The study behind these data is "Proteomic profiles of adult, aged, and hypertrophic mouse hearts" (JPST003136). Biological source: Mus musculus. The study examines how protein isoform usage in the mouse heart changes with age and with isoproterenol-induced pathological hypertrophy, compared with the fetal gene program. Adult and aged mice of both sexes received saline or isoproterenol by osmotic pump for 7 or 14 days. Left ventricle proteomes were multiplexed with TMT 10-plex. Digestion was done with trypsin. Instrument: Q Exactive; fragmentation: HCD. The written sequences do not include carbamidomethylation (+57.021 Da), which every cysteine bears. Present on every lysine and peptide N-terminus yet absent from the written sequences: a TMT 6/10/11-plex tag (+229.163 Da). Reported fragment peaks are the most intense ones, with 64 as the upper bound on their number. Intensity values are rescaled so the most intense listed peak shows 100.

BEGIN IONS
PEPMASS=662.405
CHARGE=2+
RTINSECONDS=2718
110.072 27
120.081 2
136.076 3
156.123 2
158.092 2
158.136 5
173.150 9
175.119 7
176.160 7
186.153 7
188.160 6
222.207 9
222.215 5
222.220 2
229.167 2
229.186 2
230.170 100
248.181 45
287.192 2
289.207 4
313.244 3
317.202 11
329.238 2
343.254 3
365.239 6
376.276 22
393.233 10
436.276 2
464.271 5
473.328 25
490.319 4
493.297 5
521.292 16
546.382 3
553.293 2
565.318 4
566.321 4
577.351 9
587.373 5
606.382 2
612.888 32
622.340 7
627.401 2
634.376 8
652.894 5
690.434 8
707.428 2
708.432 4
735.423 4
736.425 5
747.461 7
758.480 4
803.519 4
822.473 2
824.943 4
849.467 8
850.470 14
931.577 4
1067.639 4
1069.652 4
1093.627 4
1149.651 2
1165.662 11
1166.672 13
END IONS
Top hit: YQILSNK
Reliability: almost certain, 98%
Modifications: only the fixed ones | Elemental formula: C55[13C]8H104N12[15N]2O16 | Calculated monoisotopic mass: 1322.7964 Da | Explained intensity: 38% | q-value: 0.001 | Precursor neutral mass: 1322.795 Da | Termini: one end was not made by the enzyme | Order not fixed by the main ion series: none
Matched peaks:
| m/z | ion |
|---|---|
| 136.076 | Imm-Y |
| 230.170 | tag ion |
| 365.239 | a1 |
| 376.276 | y1 |
| 393.233 | b1 |
| 490.319 | y2 |
| 493.297 | a2 |
| 521.292 | b2 |
| 577.351 | y3 |
| 606.382 | a3 |
| 634.376 | b3 |
| 690.434 | y4 |
| 747.461 | b4 |
| 803.519 | y5 |
| 931.577 | y6 |